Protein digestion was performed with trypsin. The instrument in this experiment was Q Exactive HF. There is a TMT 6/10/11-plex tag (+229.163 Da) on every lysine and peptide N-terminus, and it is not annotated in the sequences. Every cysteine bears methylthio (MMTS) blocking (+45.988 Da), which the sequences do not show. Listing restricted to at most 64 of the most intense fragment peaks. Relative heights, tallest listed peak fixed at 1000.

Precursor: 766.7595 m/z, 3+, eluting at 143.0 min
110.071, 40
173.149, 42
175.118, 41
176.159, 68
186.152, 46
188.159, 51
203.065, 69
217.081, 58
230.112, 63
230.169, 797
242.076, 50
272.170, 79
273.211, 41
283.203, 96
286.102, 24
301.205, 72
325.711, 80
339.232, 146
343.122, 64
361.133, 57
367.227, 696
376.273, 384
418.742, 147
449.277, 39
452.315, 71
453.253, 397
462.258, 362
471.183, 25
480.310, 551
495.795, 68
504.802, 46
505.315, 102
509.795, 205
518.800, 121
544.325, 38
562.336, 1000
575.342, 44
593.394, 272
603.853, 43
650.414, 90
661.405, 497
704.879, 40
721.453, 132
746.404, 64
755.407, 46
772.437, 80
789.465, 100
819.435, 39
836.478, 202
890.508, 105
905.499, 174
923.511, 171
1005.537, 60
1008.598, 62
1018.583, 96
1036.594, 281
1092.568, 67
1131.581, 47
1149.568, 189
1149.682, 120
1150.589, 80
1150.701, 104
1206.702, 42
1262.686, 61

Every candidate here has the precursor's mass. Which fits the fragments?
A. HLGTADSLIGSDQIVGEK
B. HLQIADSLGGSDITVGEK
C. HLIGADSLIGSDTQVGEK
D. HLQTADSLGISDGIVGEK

Option C. A count of matched b and y ions gives 7 for A, 9 for B, 27 for C and 7 for D.

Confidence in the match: 99%
Peak identities:
y1 376.273
y2 505.315
y3 562.336
y4 661.405
y5 789.465
y6 890.508
y7 1005.537
y8 1092.568
b1 367.227
b2 480.310
b3 593.394
b4 650.414
b4++ 325.711
b5 721.453
b6 836.478
b6++ 418.742
b7 923.511
b7++ 462.258
b8 1036.594
b8++ 518.800
b9 1149.682
b9++ 575.342
b10 1206.702
b10++ 603.853
b12++ 704.879
b13++ 755.407
b14++ 819.435
y3-H2O 544.325
y5-NH3 772.437
y9-H2O 1131.581
b7-H2O 905.499
b7-H2O++ 453.253
b8-H2O 1018.583
b8-H2O++ 509.795
b13-H2O++ 746.404
a1 339.232
a2 452.315
a8 1008.598
int. DS 203.065
int. DT 217.081
int. TQ 230.112
int. GSDT 361.133
immonium H 110.071
cleaved tag 230.169